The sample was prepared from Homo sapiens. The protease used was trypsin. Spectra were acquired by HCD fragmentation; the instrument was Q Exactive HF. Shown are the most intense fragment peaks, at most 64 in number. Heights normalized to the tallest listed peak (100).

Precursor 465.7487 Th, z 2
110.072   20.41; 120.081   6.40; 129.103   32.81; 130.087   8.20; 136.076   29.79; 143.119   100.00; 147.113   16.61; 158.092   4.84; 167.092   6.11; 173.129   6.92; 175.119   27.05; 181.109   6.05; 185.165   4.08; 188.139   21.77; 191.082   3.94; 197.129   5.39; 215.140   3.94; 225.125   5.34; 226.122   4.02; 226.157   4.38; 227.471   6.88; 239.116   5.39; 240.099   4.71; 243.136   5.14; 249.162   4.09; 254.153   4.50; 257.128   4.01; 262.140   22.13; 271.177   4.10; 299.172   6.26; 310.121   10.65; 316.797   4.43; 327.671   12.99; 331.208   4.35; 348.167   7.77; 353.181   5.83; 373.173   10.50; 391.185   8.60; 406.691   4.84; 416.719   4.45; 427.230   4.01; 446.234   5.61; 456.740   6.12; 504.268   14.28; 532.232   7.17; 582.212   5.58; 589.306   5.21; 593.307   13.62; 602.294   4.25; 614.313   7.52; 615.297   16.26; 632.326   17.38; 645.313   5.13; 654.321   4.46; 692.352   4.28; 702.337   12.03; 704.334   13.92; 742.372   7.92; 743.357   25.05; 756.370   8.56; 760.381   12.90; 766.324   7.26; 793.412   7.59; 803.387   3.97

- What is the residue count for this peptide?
  The peptide has 7 residues.

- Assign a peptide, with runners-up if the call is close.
  [Carbamidomethyl]-LQQLEDK
Confidence: fairly confident, 90%

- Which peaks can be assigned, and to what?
  147.113 is y(1), 262.140 is y(2), 391.185 is y(3), 504.268 is y(4), 632.326 is y(5), 760.381 is y(6), 299.172 is b(2), 427.230 is b(3), 129.103 is y(1)-H2O, 130.087 is y(1)-NH3, 373.173 is y(3)-H2O, 614.313 is y(5)-H2O, 615.297 is y(5)-NH3, 742.372 is y(6)-H2O, 743.357 is y(6)-NH3, 143.119 is a(1), 271.177 is a(2), 456.740 is precursor-H2O^2+, 215.140 is int. LE-CO, 225.125 is int. LE-H2O, 243.136 is int. LE

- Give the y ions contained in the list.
  y1, y2, y3, y4, y5 and y6.

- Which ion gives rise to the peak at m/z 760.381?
  The peak at m/z 760.381 is y(6): the last 6 residues (QQLEDK), charge 1+.

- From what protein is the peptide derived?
  Alpha-1-antiproteinase (SERPINA1, P34955, Bos taurus), residues 282 to 288.

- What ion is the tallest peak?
  The annotation at m/z 143.119 is a(1), which stands for the first residue (L), charge 1+, minus CO.